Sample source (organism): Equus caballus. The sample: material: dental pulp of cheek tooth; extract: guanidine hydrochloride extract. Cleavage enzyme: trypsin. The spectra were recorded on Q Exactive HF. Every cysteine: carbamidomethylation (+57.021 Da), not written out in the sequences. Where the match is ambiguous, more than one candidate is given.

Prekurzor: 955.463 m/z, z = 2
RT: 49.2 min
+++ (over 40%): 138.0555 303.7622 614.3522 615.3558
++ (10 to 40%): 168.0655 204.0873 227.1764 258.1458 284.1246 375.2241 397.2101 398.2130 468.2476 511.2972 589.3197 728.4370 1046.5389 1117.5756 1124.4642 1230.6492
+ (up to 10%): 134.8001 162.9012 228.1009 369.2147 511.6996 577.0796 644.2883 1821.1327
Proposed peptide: TSGSEM[+15.9949]ALASGDVVDVVEK (90%)
Formula: C78H132N20O33S | Theoretical neutral mass: 1908.8986 Da | Explained intensity: 16% | Bonds covered: 5 of 18 | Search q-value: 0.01 | From protein: Neutrophil cytosolic factor 1 (NCF1, A0A9L0QYV6) | Location: 170-188 | Organism: Equus caballus
Explained peaks:
- 228.1009: b3-18
- 258.1458: y2-18
- 375.2241: y3
- 589.3197: y5
- 1046.5389: y10
- 1117.5756: y11
- 1230.6492: y12